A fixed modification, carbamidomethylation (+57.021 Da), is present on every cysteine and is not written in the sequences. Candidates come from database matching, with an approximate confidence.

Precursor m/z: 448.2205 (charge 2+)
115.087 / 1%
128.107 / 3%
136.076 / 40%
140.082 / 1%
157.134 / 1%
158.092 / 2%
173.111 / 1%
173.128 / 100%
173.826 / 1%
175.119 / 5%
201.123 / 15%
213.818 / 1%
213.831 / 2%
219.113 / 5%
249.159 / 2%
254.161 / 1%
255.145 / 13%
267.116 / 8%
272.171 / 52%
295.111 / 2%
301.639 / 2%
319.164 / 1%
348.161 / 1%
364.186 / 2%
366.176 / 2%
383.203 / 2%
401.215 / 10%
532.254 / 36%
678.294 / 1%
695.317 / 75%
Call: SLYMEPR (prob. 0.99)
Molecular formula: C39H62N10O12S
Calculated monoisotopic mass: 894.4269 Da
Error: -0.5 ppm
Intensity explained: 94%
Cleavages seen: 5 of 6
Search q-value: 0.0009
Protein: Integrin-binding sialoprotein (ibsp.L, B3SXQ6)
Residues: 46-52
Neutral mass: 894.426 Da
Peaks accounted for:
- 136.076: immonium Y
- 158.092: y1-NH3
- 173.128: a2
- 175.119: y1
- 201.123: b2
- 254.161: y2-H2O
- 255.145: y2-NH3
- 267.116: int(YM-CO)
- 272.171: y2
- 295.111: int(YM)
- 348.161: y5^2
- 364.186: b3
- 383.203: y3-H2O
- 401.215: y3
- 532.254: y4
- 678.294: y5-NH3
- 695.317: y5

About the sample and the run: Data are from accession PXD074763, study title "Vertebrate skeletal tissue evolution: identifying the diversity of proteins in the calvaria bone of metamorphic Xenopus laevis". Sample from Xenopus laevis. Recorded for this sample: material: calvaria bone (frontoparietal); time: stage NF60 (metamorphic tadpole). Proteins were proteolysed with trypsin. Acquired on Q Exactive HF-X with HCD.